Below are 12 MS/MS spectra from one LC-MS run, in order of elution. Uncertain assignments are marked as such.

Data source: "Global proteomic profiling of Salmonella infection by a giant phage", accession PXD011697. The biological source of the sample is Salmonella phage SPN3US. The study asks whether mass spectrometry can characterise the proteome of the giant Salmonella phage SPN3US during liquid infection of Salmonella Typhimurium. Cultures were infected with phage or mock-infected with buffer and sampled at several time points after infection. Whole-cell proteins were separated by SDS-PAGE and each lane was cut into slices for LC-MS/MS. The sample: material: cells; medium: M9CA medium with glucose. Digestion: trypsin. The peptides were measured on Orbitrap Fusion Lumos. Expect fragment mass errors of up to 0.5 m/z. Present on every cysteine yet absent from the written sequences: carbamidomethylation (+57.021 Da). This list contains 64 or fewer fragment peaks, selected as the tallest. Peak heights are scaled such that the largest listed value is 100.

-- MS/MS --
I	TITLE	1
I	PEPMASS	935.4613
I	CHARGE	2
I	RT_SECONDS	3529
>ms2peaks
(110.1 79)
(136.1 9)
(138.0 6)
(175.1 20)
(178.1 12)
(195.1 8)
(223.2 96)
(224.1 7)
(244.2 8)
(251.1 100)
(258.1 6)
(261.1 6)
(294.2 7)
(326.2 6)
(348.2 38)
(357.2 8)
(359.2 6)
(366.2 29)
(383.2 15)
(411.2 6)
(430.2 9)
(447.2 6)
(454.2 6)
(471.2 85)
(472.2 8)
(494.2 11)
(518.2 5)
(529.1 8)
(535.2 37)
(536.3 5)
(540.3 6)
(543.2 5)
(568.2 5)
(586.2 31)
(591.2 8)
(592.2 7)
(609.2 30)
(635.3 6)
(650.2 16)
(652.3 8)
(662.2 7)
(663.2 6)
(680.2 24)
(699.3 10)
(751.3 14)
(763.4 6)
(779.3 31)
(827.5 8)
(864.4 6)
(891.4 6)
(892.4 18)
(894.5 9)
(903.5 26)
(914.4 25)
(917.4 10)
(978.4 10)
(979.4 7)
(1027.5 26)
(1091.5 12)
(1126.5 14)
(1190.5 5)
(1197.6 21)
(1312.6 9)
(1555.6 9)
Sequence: HLDQDAVLSQLN[+0.9840]NVM[+15.9949]R (strong)
Precursor mass error: +1.6 ppm
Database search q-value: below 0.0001
Source protein: Uncharacterized protein (SPN3US_0078, G5DEH1)
Precursor neutral mass: 1868.908 Da
Residues the ladder does not order: H1-L2, N13-M15
Annotation:
| m/z | ion |
|---|---|
| 175.1 | y(1) |
| 223.2 | a(2) |
| 251.1 | b(2) |
| 348.2 | b(3)-18 |
| 366.2 | b(3) |
| 494.2 | b(4) |
| 518.2 | y(4)-17 |
| 535.2 | y(4) |
| 536.3 | y(4) isotope |
| 591.2 | b(5)-18 |
| 609.2 | b(5) |
| 650.2 | y(5) |
| 652.3 | a(6) |
| 662.2 | b(6)-18 |
| 680.2 | b(6) |
| 751.3 | a(7) |
| 763.4 | y(6) |
| 779.3 | b(7) |
| 864.4 | a(8) |
| 891.4 | y(7) |
| 892.4 | b(8) |
| 978.4 | y(8) |
| 979.4 | b(9) |
| 1091.5 | y(9) |
| 1190.5 | y(10) |

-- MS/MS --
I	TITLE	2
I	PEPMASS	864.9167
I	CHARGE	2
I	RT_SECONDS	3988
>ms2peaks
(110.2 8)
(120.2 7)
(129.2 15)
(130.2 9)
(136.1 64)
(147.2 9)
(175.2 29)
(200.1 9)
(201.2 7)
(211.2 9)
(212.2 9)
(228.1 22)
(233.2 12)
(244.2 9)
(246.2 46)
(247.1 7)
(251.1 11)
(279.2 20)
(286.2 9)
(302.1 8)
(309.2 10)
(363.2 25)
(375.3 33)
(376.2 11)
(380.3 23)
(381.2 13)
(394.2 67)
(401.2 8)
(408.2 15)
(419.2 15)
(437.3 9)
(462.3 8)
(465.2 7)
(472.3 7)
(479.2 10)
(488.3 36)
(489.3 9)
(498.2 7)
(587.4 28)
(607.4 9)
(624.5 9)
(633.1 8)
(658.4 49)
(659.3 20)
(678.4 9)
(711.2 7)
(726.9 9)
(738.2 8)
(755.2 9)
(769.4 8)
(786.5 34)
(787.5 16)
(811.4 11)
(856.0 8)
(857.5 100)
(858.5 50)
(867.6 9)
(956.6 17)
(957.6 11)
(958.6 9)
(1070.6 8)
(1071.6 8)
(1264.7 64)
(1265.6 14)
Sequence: YDDAPN[-17.0265]NVAQAVIEAR (moderate); alternatively YDDAPNN[-17.0265]VAQAVIEAR (very weak)
Precursor neutral mass: 1727.819 Da
Annotation (top candidate):
| m/z | ion |
|---|---|
| 175.2 | y(1) |
| 228.1 | y(2)-18 |
| 246.2 | y(2) |
| 251.1 | a(2) |
| 279.2 | b(2) |
| 375.3 | y(3) |
| 394.2 | b(3) |
| 437.3 | a(4) |
| 465.2 | b(4) |
| 488.3 | y(4) |
| 489.3 | y(4) isotope |
| 587.4 | y(5) |
| 633.1 | y(12)^2 |
| 658.4 | y(6) |
| 755.2 | b(7)-18 |
| 769.4 | y(7)-17 |
| 786.5 | y(7) |
| 787.5 | y(7) isotope |
| 856.0 | p-18^2 |
| 857.5 | y(8) |
| 858.5 | y(8) isotope |
| 956.6 | y(9) |
| 957.6 | y(9) isotope |
| 1070.6 | y(10) |
| 1264.7 | y(12) |
| 1265.6 | y(12) isotope |

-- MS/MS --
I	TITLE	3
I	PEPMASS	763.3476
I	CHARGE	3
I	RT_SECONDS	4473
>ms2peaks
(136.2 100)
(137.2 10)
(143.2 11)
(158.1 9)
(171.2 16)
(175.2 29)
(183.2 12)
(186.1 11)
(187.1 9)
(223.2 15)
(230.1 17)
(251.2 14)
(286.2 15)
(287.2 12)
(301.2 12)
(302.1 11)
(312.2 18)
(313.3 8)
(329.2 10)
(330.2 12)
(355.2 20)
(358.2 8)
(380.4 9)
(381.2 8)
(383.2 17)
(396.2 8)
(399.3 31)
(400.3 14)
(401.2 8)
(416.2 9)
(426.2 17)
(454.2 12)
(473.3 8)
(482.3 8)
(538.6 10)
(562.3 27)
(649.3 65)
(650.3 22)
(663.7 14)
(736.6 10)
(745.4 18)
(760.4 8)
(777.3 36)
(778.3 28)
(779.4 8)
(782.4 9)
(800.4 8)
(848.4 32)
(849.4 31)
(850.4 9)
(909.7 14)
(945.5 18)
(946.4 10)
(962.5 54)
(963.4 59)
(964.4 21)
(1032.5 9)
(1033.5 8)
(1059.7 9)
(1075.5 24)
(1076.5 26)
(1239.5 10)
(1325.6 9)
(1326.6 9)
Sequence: LGDNANDVYSYLNAQ[+0.9840]SYSHR (weak); alternatively LGDNANDVYSYLN[+0.9840]AQSYSHR (weak)
Source protein: Uncharacterized protein (SPN3US_0022, G5DEB5)
Precursor neutral mass: 2287.021 Da
Annotation (top candidate):
| m/z | ion |
|---|---|
| 136.2 | imm(Y) |
| 143.2 | a(2) |
| 171.2 | b(2) |
| 175.2 | y(1) |
| 286.2 | b(3) |
| 312.2 | y(2) |
| 383.2 | b(4)-17 |
| 399.3 | y(3) |
| 454.2 | b(5)-17 |
| 562.3 | y(4) |
| 649.3 | y(5) |
| 650.3 | y(5) isotope |
| 663.7 | y(11)^2 or b(12)^2 |
| 745.4 | y(12)^2 |
| 760.4 | y(6)-18 |
| 782.4 | b(8)-17 |
| 849.4 | y(7) |
| 850.4 | y(7) isotope |
| 909.7 | y(15)^2 |
| 962.5 | b(9) |
| 963.4 | y(8) |
| 964.4 | y(8) isotope |
| 1032.5 | b(10)-17 |
| 1059.7 | y(18)^2 |
| 1076.5 | y(9) |
| 1239.5 | y(10) |
| 1325.6 | b(12) |

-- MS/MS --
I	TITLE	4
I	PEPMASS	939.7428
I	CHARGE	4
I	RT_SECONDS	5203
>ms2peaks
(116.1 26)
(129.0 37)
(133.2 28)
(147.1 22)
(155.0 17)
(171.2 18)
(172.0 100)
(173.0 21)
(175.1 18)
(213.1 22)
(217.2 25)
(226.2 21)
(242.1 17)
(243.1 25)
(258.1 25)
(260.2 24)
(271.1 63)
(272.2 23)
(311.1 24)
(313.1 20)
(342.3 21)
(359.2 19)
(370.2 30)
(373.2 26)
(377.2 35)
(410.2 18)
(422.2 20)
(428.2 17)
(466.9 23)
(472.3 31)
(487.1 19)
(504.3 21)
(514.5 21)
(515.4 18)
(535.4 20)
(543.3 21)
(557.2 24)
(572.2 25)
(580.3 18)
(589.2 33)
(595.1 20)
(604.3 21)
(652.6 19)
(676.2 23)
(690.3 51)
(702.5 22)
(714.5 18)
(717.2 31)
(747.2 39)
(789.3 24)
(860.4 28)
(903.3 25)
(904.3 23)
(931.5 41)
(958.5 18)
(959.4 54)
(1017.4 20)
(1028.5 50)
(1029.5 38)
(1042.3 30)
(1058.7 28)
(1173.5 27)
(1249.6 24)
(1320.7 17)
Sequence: GNVVNLSLGFSHPVDHQLPAGITAE[+14.0157]CPTQTEIVLK (very weak)
Precursor neutral mass: 3754.942 Da
Annotation:
| m/z | ion |
|---|---|
| 129.0 | y(1)-18 |
| 147.1 | y(1) |
| 155.0 | b(2)-17 |
| 172.0 | b(2) |
| 242.1 | y(2)-18 |
| 243.1 | a(3) or y(2)-17 |
| 260.2 | y(2) |
| 271.1 | b(3) |
| 359.2 | y(3) |
| 370.2 | b(4) |
| 472.3 | y(4) |
| 580.3 | b(6)-17 |
| 702.5 | y(6) |
| 931.5 | y(8) |
| 1028.5 | y(9) |
| 1029.5 | y(9) isotope |
| 1042.3 | y(19)^2 or b(20)^2 |

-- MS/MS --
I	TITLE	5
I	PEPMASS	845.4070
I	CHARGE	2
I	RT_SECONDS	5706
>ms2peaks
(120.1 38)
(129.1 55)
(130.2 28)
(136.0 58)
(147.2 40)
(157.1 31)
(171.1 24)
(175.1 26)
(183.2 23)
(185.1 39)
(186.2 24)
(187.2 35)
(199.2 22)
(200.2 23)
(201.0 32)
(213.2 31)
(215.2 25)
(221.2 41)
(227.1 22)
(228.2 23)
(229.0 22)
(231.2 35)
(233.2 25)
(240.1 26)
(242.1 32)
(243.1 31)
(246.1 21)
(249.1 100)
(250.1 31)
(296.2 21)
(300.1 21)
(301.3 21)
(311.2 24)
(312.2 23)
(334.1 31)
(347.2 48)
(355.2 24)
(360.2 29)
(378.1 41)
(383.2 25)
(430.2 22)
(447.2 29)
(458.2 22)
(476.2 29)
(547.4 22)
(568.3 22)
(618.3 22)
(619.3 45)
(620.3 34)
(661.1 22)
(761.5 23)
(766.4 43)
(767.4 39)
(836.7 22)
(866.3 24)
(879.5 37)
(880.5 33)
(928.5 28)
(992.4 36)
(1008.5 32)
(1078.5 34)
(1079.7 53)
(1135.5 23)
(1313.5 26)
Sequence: M[+15.9949]TESFAQLFE[+14.0157]ESLK (strong)
Precursor mass error: +1.6 ppm
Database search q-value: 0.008
Precursor neutral mass: 1688.799 Da
Residues the ladder does not order: M1-T2, S4-F5, A6-Q7, S12-L13
Annotation:
| m/z | ion |
|---|---|
| 120.1 | imm(F) |
| 129.1 | y(1)-18 |
| 147.2 | y(1) |
| 221.2 | a(2) |
| 242.1 | y(2)-18 |
| 249.1 | b(2) |
| 347.2 | y(3) |
| 360.2 | b(3)-18 |
| 378.1 | b(3) |
| 447.2 | b(4)-18 |
| 458.2 | y(4)-18 |
| 476.2 | y(4) |
| 619.3 | y(5) |
| 766.4 | y(6) |
| 836.7 | p-18^2 |
| 879.5 | y(7) |
| 1078.5 | y(9) |

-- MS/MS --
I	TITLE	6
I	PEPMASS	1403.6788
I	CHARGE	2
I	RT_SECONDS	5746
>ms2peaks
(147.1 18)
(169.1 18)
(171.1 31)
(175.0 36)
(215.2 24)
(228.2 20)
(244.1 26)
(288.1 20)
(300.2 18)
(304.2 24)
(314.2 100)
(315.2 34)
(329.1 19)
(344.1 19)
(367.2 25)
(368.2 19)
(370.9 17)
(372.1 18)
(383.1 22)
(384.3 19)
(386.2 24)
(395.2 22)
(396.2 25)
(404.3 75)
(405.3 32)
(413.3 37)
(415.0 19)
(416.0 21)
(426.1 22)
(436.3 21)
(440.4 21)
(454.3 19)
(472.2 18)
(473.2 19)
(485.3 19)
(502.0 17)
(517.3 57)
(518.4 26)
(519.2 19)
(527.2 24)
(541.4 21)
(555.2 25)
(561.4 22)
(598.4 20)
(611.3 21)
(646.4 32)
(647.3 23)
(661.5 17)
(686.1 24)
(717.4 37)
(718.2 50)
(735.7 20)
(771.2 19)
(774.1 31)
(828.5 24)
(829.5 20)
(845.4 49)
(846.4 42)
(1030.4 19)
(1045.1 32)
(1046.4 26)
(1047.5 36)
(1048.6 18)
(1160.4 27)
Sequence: ELAVQSANSTNSQSDLDSIQAEITQR at M+1 (moderate); alternatively ELAVQSAN[+0.9840]STNSQSDLDSIQAEITQR (very weak)
Precursor neutral mass: 2805.343 Da (M+1 peak)
Annotation (top candidate):
| m/z | ion |
|---|---|
| 175.0 | y(1) |
| 215.2 | a(2) |
| 314.2 | b(3) |
| 386.2 | y(3)-18 |
| 395.2 | b(4)-18 |
| 404.3 | y(3) |
| 413.3 | b(4) |
| 517.3 | y(4) |
| 518.4 | y(4) isotope |
| 541.4 | b(5) |
| 611.3 | b(6)-17 |
| 646.4 | y(5) |
| 717.4 | y(6) |
| 828.5 | y(7)-17 |
| 845.4 | y(7) |
| 1160.4 | y(10) |

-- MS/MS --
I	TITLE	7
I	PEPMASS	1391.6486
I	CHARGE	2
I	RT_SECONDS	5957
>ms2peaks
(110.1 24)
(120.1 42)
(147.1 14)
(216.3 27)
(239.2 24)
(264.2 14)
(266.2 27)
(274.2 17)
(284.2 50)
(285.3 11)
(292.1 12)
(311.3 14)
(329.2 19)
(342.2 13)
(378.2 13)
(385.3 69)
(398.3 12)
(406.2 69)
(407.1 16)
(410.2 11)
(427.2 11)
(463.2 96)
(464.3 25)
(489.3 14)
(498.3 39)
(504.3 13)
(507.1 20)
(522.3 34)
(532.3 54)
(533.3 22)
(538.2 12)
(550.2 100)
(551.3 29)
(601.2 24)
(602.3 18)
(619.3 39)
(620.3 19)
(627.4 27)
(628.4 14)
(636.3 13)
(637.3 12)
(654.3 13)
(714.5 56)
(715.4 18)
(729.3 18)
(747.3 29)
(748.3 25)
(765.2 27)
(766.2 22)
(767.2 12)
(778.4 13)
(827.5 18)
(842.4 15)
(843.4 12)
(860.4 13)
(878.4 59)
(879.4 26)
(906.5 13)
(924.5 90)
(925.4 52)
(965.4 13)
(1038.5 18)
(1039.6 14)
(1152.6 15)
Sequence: [-18.0106]-EFFGSSQLSQFM[+15.9949]DQNNPLSEITHK (moderate)
Precursor neutral mass: 2781.283 Da
Annotation:
| m/z | ion |
|---|---|
| 110.1 | imm(H) |
| 120.1 | imm(F) |
| 147.1 | y(1) |
| 266.2 | y(2)-18 |
| 284.2 | y(2) |
| 378.2 | a(3) |
| 385.3 | y(3) |
| 406.2 | b(3) |
| 407.1 | b(3) isotope |
| 463.2 | b(4) |
| 464.3 | b(4) isotope |
| 498.3 | y(4) |
| 522.3 | a(5) |
| 532.3 | b(5)-18 |
| 533.3 | b(5)-18 isotope |
| 550.2 | b(5) |
| 551.3 | b(5) isotope |
| 619.3 | b(6)-18 |
| 620.3 | b(6)-18 isotope |
| 627.4 | y(5) |
| 628.4 | y(5) isotope |
| 714.5 | y(6) |
| 715.4 | y(6) isotope |
| 747.3 | b(7)-18 |
| 765.2 | b(7) |
| 827.5 | y(7) |
| 860.4 | b(8)-18 |
| 878.4 | b(8) |
| 879.4 | b(8) isotope |
| 906.5 | y(8)-18 |
| 924.5 | y(8) |
| 925.4 | y(8) isotope |
| 965.4 | b(9) |
| 1038.5 | y(9) |
| 1039.6 | y(9) isotope |
| 1152.6 | y(10) |

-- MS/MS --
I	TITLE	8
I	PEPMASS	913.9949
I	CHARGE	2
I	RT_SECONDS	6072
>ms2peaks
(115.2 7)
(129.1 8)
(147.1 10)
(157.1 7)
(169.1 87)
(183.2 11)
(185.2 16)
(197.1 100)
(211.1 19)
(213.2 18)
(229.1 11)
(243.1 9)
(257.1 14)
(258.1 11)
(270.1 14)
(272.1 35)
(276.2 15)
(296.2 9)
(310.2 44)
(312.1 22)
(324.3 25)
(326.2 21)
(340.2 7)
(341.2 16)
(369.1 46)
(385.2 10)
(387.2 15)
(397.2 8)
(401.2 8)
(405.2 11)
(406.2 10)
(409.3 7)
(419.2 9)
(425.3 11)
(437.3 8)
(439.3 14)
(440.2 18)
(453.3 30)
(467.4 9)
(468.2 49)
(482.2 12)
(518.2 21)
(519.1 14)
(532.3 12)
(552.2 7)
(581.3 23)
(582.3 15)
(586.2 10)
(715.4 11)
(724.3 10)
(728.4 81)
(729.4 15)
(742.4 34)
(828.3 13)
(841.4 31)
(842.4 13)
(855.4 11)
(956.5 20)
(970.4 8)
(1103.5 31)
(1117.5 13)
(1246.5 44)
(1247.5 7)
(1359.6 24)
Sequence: VGDPVIE[+14.0157]FDLPLLEEK (strong)
Precursor mass error: +2.1 ppm
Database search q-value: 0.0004
Precursor neutral mass: 1825.975 Da
Residues the ladder does not order: V1-G2, P11-L12
Annotation:
| m/z | ion |
|---|---|
| 129.1 | a(2) or y(1)-18 |
| 147.1 | y(1) |
| 157.1 | b(2) |
| 272.1 | b(3) |
| 276.2 | y(2) |
| 341.2 | a(4) |
| 369.1 | b(4) |
| 387.2 | y(3)-18 |
| 405.2 | y(3) |
| 440.2 | a(5) |
| 468.2 | b(5) |
| 518.2 | y(4) |
| 552.2 | y(9)^2 |
| 581.3 | b(6) |
| 724.3 | b(7) |
| 728.4 | y(6) |
| 729.4 | y(6) isotope |
| 841.4 | y(7) |
| 842.4 | y(7) isotope |
| 956.5 | y(8) |
| 1103.5 | y(9) |
| 1246.5 | y(10) |
| 1247.5 | y(10) isotope |
| 1359.6 | y(11) |

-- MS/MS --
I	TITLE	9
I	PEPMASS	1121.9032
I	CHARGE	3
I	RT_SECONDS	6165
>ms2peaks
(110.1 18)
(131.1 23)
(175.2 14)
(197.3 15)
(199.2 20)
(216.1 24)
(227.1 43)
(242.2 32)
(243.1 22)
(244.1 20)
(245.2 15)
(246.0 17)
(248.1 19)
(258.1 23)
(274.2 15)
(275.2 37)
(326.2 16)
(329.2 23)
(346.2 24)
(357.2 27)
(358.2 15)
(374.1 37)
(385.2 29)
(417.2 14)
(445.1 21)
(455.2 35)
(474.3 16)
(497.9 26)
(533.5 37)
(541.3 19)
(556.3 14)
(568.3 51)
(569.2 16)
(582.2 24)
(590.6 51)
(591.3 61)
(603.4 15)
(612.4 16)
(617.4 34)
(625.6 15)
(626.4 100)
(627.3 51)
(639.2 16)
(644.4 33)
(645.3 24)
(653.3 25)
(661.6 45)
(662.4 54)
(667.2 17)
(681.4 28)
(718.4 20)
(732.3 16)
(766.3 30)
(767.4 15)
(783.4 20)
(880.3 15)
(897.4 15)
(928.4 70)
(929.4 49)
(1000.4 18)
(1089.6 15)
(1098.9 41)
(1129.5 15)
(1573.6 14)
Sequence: HHQTYVNNAN[+0.9840]AALENLPEFASLPVEELITK (weak); alternatively HHQTYVNN[+0.9840]ANAALENLPEFASLPVEELITK (very weak); alternatively HHQTYVN[+0.9840]NANAALENLPEFASLPVEELITK (very weak)
Precursor neutral mass: 3362.688 Da
Annotation (top candidate):
| m/z | ion |
|---|---|
| 110.1 | imm(H) |
| 248.1 | y(2) |
| 275.2 | b(2) |
| 385.2 | b(3)-18 |
| 474.3 | y(4) |
| 497.9 | b(8)^2 |
| 533.5 | b(9)^2 |
| 590.6 | b(10)^2 |
| 603.4 | y(5) |
| 626.4 | b(11)^2 |
| 639.2 | a(5) |
| 667.2 | b(5) |
| 718.4 | b(13)^2 |
| 732.3 | y(6) |
| 766.3 | b(6) |
| 767.4 | b(6) isotope |
| 880.3 | b(7) |
| 928.4 | y(8) |
| 929.4 | y(8) isotope |
| 1000.4 | b(18)-18^2 |

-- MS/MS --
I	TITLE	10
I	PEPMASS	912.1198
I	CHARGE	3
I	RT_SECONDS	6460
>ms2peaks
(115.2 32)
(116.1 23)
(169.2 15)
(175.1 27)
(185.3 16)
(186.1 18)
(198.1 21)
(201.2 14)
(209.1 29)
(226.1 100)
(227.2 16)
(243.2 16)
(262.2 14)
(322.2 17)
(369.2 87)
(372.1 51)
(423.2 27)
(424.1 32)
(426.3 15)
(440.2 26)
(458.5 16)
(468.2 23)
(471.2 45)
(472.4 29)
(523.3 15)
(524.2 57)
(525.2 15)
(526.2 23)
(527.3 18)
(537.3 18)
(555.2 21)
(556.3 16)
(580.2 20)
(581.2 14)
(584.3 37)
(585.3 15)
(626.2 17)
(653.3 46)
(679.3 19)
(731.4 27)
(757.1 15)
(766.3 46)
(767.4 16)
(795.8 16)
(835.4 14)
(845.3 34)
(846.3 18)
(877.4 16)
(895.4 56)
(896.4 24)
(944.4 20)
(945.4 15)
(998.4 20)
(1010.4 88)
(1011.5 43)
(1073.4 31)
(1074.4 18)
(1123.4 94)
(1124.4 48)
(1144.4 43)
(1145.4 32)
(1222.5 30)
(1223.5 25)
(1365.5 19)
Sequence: AHYVLM[+15.9949]NVEAPQE[+14.0157]VIDELETTFR (strong)
Precursor mass error: +2.0 ppm
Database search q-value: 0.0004
Precursor neutral mass: 2733.338 Da
Residues the ladder does not order: A1-H2, P11-Q12
Annotation:
| m/z | ion |
|---|---|
| 175.1 | y(1) |
| 209.1 | b(2) |
| 322.2 | y(2) |
| 372.1 | b(3) |
| 423.2 | y(3) |
| 471.2 | b(4) |
| 524.2 | y(4) |
| 525.2 | y(4) isotope |
| 537.3 | b(9)^2 |
| 584.3 | b(5) |
| 585.3 | b(5) isotope |
| 653.3 | y(5) |
| 731.4 | b(6) |
| 757.1 | b(13)^2 |
| 766.3 | y(6) |
| 767.4 | y(6) isotope |
| 795.8 | y(13)^2 |
| 845.3 | b(7) |
| 846.3 | b(7) isotope |
| 877.4 | y(7)-18 |
| 895.4 | y(7) |
| 896.4 | y(7) isotope |
| 944.4 | b(8) |
| 1010.4 | y(8) |
| 1011.5 | y(8) isotope |
| 1073.4 | b(9) |
| 1074.4 | b(9) isotope |
| 1123.4 | y(9) |
| 1124.4 | y(9) isotope |
| 1144.4 | b(10) |
| 1145.4 | b(10) isotope |
| 1222.5 | y(10) |
| 1223.5 | y(10) isotope |
| 1365.5 | y(11) |

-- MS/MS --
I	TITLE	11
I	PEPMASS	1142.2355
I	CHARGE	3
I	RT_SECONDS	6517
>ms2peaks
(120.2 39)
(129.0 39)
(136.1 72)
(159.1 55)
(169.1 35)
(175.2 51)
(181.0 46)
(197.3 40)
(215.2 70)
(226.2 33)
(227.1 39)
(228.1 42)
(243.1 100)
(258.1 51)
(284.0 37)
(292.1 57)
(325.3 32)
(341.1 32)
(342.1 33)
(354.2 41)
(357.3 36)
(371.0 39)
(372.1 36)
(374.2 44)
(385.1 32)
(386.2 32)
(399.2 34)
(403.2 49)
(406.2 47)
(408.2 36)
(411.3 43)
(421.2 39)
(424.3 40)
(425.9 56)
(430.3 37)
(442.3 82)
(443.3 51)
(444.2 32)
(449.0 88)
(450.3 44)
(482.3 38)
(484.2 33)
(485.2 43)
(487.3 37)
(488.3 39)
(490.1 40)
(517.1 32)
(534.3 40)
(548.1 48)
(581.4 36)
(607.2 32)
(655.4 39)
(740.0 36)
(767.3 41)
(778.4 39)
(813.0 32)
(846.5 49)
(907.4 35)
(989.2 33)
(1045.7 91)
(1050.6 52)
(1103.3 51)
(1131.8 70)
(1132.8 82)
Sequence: LEYQWTNNIGDANTIGTRPDN[+0.9840]GLLSVGVSYR (very weak)
Precursor neutral mass: 3423.685 Da
Annotation:
| m/z | ion |
|---|---|
| 136.1 | imm(Y) |
| 159.1 | imm(W) |
| 175.2 | y(1) |
| 215.2 | a(2) |
| 243.1 | b(2) |
| 406.2 | b(3) |
| 534.3 | b(4) |
| 581.4 | y(5) |
| 767.3 | y(7) |
| 846.5 | y(16)^2 |
| 1050.6 | y(10) |

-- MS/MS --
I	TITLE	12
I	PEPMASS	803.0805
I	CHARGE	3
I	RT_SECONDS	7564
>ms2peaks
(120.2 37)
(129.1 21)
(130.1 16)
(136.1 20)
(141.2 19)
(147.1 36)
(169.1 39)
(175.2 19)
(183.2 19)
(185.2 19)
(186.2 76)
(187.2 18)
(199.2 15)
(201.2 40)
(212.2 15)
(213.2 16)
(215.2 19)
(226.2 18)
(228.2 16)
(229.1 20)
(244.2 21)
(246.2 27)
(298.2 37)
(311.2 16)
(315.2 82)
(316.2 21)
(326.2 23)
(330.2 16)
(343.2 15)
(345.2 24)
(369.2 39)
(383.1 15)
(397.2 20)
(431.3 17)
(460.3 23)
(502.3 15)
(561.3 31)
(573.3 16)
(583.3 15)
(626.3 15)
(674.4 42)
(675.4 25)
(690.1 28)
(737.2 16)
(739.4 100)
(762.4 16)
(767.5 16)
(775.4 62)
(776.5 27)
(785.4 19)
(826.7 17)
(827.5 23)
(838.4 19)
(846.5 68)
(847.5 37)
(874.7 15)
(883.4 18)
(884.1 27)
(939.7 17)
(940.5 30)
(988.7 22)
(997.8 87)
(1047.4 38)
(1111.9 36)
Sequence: ANEVDLLEEELGNLATLTDVVK with a sodium ion in place of a proton (+21.982 Da) (unlocalised) (strong)
Precursor neutral mass: 2406.220 Da
Annotation:
| m/z | ion |
|---|---|
| 129.1 | y(1)-18 |
| 147.1 | y(1) |
| 186.2 | b(2) |
| 228.2 | y(2)-18 |
| 229.1 | y(2)-17 |
| 246.2 | y(2) |
| 315.2 | b(3) |
| 345.2 | y(3) |
| 460.3 | y(4) |
| 561.3 | y(5) |
| 674.4 | y(6) |
| 762.4 | y(14)^2 |
| 775.4 | y(7) |
| 776.5 | y(7) isotope |
| 846.5 | y(8) |
| 847.5 | y(8) isotope |
| 883.4 | y(16)^2 |
| 940.5 | y(17)^2 |
| 988.7 | y(18)-18^2 |
| 997.8 | y(18)^2 |
| 1047.4 | y(19)^2 |
| 1111.9 | y(20)^2 |